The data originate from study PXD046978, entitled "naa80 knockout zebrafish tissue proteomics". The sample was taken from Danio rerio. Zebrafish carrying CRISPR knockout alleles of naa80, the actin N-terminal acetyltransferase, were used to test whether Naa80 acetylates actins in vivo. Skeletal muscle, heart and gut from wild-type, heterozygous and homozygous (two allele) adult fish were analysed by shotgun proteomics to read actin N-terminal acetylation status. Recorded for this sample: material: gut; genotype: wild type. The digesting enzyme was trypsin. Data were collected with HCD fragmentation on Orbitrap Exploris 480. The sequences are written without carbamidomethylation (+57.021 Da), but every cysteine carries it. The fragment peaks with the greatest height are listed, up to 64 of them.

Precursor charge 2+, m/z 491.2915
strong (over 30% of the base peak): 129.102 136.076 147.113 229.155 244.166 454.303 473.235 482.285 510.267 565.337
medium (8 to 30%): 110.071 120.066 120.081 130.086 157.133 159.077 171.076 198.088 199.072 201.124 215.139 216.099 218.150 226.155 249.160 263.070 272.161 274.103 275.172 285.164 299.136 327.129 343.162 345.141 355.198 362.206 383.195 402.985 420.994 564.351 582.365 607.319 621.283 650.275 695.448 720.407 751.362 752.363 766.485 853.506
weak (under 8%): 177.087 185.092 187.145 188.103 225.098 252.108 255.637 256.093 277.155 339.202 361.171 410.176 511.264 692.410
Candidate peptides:
#1 QSAIQPLPK: 0.99
Modifications: none | Chemical formula: C44H76N12O13 | Mass error: +3.0 ppm | Matched intensity: 40% | Source protein: Aldehyde oxidase 6 (aox6, F1Q5R8) | Location: 545-553 | Residues whose order the peaks leave open: Q1-S2, P6-L7
Annotated peaks: 244.17 [y2]; 129.10 [y1-H2O]; 147.11 [y1]; 454.30 [y4]; 482.29 [precursor-H2O^2+]; 565.34 [y5-NH3]; 510.27 [b5-H2O]; 130.09 [y1-NH3]; 720.41 [b7-H2O]; 766.49 [y7]; 226.16 [y2-H2O]; 199.07 [b2-NH3]; 695.45 [y6]; 582.37 [y5]; 216.10 [b2]; 383.20 [b4-NH3]; 607.32 [b6-H2O]; 272.16 [int(SAI)]; 198.09 [b2-H2O]; 188.10 [a2]; 339.20 [int(IQP)]